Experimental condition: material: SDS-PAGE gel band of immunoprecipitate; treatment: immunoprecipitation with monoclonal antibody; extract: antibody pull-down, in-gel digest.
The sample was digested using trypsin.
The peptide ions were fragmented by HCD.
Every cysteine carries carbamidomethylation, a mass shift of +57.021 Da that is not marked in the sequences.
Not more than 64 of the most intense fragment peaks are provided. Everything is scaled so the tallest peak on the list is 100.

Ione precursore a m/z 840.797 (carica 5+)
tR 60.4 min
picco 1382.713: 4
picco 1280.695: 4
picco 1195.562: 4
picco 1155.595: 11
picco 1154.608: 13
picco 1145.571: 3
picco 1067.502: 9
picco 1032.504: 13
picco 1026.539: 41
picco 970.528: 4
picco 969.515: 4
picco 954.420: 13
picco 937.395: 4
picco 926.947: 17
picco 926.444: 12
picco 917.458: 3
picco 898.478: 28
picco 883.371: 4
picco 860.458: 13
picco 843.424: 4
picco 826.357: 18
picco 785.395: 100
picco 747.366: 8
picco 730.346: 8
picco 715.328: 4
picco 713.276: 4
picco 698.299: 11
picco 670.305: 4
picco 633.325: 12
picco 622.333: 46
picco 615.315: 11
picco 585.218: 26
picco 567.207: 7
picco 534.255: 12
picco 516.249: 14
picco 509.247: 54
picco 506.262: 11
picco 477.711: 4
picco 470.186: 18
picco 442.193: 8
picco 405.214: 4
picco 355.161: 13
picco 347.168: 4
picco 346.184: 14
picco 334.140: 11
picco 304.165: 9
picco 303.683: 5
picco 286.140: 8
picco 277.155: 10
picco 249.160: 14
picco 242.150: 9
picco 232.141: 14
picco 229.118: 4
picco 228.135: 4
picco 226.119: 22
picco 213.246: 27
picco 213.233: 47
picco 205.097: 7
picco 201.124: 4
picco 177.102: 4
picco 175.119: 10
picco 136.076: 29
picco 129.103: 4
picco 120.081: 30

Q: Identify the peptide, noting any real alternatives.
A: FGESIVNLGDIDNDGFEDVAIGAPQEDDLQGAIYIYNGR (confidence 99%)

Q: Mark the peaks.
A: y1 at 175.119 | y2 at 232.141 | y3 at 346.184 | y4 at 509.247 | y5 at 622.333 | y6 at 785.395 | y7 at 898.478 | y8 at 969.515 | y9 at 1026.539 | y10 at 1154.608 | y12 at 1382.713 | y16 2+ at 926.444 | b2 at 205.097 | b3 at 334.140 | b5 at 534.255 | b6 at 633.325 | b7 at 747.366 | b8 at 860.458 | b10 at 1032.504 | b11 at 1145.571 | b5-H2O at 516.249 | b6-H2O at 615.315 | b7-NH3 at 730.346 | b8-NH3 at 843.424 | a2 at 177.102 | a5 at 506.262 | int. SI at 201.124 | int. PQ at 226.119 | int. NL at 228.135 | int. DI at 229.118 | int. LQ at 242.150 | int. IY-CO at 249.160 | int. IY at 277.155 | int. LGD at 286.140 | int. PQE at 355.161 | int. GAIY at 405.214 | int. PQED at 470.186 | int. PQEDD at 585.218 | int. PQEDDL at 698.299 | immonium F at 120.081 | immonium Y at 136.076 | y16 2+ isotope at 926.947

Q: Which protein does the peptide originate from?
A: Integrin alpha-4 (ITGA4, P13612, Homo sapiens), residues 368 to 406.

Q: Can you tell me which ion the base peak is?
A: That peak, m/z 785.395, is y6: the last 6 residues (YIYNGR), charge 1+.

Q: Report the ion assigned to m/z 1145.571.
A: m/z 1145.571 is b11: the first 11 residues (FGESIVNLGDI), charge 1+.